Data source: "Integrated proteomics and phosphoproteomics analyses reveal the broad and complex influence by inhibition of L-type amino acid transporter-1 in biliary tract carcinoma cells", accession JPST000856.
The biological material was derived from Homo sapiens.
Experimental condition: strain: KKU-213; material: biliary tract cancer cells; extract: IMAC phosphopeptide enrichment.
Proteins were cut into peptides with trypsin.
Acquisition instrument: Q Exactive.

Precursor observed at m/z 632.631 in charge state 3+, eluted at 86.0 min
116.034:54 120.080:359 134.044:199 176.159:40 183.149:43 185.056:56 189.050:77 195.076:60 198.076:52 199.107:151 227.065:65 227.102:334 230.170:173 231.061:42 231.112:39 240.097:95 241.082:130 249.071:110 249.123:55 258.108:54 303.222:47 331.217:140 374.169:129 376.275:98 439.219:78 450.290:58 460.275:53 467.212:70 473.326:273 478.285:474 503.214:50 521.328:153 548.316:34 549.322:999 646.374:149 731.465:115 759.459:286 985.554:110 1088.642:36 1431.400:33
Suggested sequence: [TMT6plex]-TFAPLPEFEQEEDD
ID confidence: secure
Elemental formula: C82[13C]4H123N16[15N]O31
Calculated mass: 1894.8675 Da
Intensity explained: 78%
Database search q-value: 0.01
Protein: E3 ubiquitin-protein ligase TRIM33 (TRIM33, Q9UPN9)
Protein's organism: Homo sapiens
Precursor neutral mass: 1894.871 Da
Peptide ends: one end was not made by the enzyme
Annotation: 116.034: y1-H2O | 120.080: immonium F | 134.044: y1 | 199.107: internal PE-CO | 227.102: internal PE | 230.170: intact tag | 231.061: y2-H2O | 240.097: internal EQ-H2O | 249.071: y2 | 258.108: internal EQ | 303.222: a1 | 331.217: b1 | 374.169: internal PEF | 450.290: a2 | 460.275: b2-H2O | 478.285: b2 | 503.214: internal PEFE | 521.328: a3 | 549.322: b3 | 646.374: b4 | 731.465: a5 | 759.459: b5 | 985.554: b7